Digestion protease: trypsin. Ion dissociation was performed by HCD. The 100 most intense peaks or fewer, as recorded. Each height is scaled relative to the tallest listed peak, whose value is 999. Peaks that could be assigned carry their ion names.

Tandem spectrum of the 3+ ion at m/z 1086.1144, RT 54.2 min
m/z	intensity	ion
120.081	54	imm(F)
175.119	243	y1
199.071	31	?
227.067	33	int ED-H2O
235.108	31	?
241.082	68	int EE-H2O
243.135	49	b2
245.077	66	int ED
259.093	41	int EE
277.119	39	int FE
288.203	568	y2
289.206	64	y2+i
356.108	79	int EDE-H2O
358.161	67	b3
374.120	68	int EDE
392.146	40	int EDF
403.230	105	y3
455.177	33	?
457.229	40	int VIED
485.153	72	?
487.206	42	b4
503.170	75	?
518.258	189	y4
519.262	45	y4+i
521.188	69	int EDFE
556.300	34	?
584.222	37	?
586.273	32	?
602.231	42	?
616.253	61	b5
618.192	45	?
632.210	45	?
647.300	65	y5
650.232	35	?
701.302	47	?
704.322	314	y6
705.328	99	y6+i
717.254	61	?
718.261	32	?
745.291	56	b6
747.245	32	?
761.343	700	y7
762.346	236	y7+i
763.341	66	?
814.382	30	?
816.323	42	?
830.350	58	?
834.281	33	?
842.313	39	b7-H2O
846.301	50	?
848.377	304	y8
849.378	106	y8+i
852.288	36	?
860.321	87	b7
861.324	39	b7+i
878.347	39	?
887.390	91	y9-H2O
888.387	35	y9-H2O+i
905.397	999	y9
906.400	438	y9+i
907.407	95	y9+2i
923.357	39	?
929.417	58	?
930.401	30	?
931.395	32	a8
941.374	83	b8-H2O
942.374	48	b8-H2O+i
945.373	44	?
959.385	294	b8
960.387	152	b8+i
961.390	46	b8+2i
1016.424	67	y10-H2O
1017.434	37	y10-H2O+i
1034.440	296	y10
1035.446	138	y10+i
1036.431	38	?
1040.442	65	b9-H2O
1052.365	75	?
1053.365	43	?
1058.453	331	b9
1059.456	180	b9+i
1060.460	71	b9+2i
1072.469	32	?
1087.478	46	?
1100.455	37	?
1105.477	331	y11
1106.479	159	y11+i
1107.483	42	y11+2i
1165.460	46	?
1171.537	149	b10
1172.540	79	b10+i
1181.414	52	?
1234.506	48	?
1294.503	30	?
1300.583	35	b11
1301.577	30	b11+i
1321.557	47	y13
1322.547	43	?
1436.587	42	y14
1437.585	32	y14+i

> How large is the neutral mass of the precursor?
That works out to 3255.321 Da: (m/z − 1.00728) × 3.

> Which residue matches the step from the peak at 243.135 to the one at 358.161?
The distance between the peaks is 115.026, which fits the residue mass of aspartate (D), 115.027.

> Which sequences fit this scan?
LEDEEEDVVIEDFEEDSEAEGSGGEDDIR
Match probability: 99%

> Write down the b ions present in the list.
b2, b3, b4, b5, b6, b7, b8, b9, b10 and b11.

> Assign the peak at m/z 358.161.
The annotation at m/z 358.161 is b3, which stands for the first 3 residues (LED), charge 1+.

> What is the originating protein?
Telomerase-binding protein EST1A (SMG6, Q86US8), residues 1175 to 1203.

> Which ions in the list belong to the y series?
y1, y2, y3, y4, y5, y6, y7, y8, y9, y10, y11, y13 and y14.